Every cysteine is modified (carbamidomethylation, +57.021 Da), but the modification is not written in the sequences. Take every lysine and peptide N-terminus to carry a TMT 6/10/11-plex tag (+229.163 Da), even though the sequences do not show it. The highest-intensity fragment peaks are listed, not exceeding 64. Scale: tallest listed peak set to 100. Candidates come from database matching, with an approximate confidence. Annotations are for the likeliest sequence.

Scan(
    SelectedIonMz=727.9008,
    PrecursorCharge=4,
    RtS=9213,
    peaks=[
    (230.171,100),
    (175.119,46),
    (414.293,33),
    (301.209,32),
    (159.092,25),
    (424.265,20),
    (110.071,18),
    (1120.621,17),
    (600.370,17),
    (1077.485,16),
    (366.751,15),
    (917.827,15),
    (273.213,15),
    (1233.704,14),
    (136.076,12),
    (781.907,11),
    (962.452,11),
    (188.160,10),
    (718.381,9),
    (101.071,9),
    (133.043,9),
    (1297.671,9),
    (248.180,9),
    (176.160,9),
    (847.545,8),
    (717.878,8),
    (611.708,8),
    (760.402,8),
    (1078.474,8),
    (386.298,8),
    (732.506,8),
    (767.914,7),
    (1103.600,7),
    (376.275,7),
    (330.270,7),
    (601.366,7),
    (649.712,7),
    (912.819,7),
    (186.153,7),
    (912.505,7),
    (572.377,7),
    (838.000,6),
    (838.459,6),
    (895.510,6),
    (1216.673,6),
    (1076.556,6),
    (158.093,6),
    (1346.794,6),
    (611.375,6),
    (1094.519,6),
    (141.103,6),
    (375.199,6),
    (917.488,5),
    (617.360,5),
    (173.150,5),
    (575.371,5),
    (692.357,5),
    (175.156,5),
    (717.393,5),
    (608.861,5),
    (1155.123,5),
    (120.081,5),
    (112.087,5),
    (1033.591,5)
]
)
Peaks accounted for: imm(Q) = 101.071 | imm(R-NH3) = 112.087 | imm(C(cam)) = 133.043 | y1-NH3 = 158.093 | imm(W) = 159.092 | y1 = 175.119 | intact tag = 230.171 | a1 = 273.213 | b1 = 301.209 | y4++ = 366.751 | a2 = 386.298 | b2 = 414.293 | y5++ = 424.265 | a3 = 572.377 | b3 = 600.370 | y12+++ = 611.375 | y12+++ iso1 = 611.708 | y9++ = 617.360 | y13+++ = 649.712 | b8++ = 717.878 | b8++ iso1 = 718.381 | y4 = 732.506 | b4 = 760.402 | b9++ = 781.907 | b10++ = 838.459 | b6 = 962.452 | y7 = 1033.591 | b7 = 1077.485 | y8-NH3 = 1103.600 | y8 = 1120.621 | y16++ = 1155.123 | y9-NH3 = 1216.673 | y9 = 1233.704 | y10 = 1346.794
Likeliest peptide: ALWCSDDKQILSADDKTVR, 99%
Modifications: only the fixed ones
Formula: C118[13C]12H213N30[15N]3O39S
Monoisotopic mass: 2907.5733 Da
Intensity explained: 70%
Backbone bonds with an ion: 14 of 18
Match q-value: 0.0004
Protein match: Serine-threonine kinase receptor-associated protein (Strap, Q9Z1Z2)
Neutral mass: 2907.574 Da
Residues whose order the peaks leave open: S5-D6, A13-D14, K16-V18

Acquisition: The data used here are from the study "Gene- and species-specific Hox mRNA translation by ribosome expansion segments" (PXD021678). The sample was sourced from Mus musculus. Sample conditions: strain: C3H/10T1/2; material: cell lysate; extract: 4xS1m aptamer RNA pulldown, RNase A eluate. Proteolysis was carried out with trypsin. Mass spectrometer LTQ Orbitrap Elite, fragmentation HCD.